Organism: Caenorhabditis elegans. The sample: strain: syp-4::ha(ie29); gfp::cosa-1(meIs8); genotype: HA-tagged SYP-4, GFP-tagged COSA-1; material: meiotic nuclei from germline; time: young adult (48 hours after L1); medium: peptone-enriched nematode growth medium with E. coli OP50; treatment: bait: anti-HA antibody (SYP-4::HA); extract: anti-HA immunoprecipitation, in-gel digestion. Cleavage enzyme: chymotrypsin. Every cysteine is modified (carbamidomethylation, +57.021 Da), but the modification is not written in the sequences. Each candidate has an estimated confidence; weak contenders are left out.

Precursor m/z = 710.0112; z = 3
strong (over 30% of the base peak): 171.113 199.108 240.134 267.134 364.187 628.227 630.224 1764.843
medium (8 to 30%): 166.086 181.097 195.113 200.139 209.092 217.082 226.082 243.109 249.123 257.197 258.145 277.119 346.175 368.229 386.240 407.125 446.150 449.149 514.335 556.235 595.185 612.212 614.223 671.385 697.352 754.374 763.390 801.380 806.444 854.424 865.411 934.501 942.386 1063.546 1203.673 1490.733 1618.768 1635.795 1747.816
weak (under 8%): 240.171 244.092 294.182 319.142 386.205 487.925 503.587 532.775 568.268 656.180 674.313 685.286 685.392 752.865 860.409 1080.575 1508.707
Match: KKEKYEGAEKSDNQEPTF - 99%
Molecular formula: C92H142N24O34; Mass error: -0.1 ppm; Source protein: Vitellogenin-6 (vit-6, P18948); Precursor neutral mass: 2127.012 Da; Stretches of unproven order: Y5-E6, G7-A8, K10-D12
Fragment ions:
m/z 166.086: y1 +F
m/z 267.134: y2 +T
m/z 364.187: y3 +P
m/z 257.197: b2 +KK
m/z 386.240: b3 +E
m/z 514.335: b4 +K
m/z 806.444: b6 +YE
m/z 934.501: b8 +GA
m/z 1063.546: b9 +E
m/z 697.352: b12 2+ +KSD
m/z 754.374: b13 2+ +N
m/z 1635.795: b14 +Q
m/z 1764.843: b15 +E
m/z 249.123: y2-H2O
m/z 346.175: y3-H2O
m/z 240.171: b2-NH3
m/z 368.229: b3-H2O
m/z 1618.768: b14-NH3
m/z 1747.816: b15-NH3
m/z 386.205: internal-GAEK